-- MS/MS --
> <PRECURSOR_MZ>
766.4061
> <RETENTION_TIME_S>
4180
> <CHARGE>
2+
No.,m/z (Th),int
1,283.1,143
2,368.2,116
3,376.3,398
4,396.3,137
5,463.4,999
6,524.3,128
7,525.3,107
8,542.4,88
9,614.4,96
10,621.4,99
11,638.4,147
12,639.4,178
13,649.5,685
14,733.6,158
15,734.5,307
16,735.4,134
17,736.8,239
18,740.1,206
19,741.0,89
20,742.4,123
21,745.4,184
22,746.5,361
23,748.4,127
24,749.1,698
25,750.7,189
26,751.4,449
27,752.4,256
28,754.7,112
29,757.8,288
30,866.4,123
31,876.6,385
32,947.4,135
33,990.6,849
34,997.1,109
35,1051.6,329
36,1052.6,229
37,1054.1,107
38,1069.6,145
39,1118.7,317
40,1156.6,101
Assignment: EGNLQNLNWSK(tmt)
Certainty: 99%
Chemical formula: C64[13C]4H107N18[15N]O21 | Precursor mass error: -1.1 ppm | Share of listed intensity explained: 61% | Stretches of unproven order: E1-L4, L7-N8
Assigned peaks: y2 463.4 | y6 990.6 | y3 649.5 | b7-H2O 751.4 | y1 376.3 | y5 876.6 | y4-NH3 746.5 | b9-H2O 1051.6 | y7 1118.7 | y4-H2O 745.4 | b6-NH3 639.4 | b6-H2O 638.4 | b9 1069.6 | b3-H2O 283.1 | b4-H2O 396.3 | b5-H2O 524.3 | b8-NH3 866.4 | b10 1156.6 | b5 542.4

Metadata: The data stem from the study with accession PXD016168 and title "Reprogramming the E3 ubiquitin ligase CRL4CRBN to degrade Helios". The sample was taken from Homo sapiens. Conditions of this sample: run type: fraction series; strain: Jurkat; material: cells; health: T-cell acute lymphoblastic leukemia cell line; time: 4 hours; tmt channels: vehicle (DMSO) x3, ALV1 1 µM, ALV2 1 µM; fraction: 16. Digestion protease: trypsin. Measured on Orbitrap Fusion Lumos (CID). Low-resolution MS/MS; allow 0.5 m/z on fragment masses.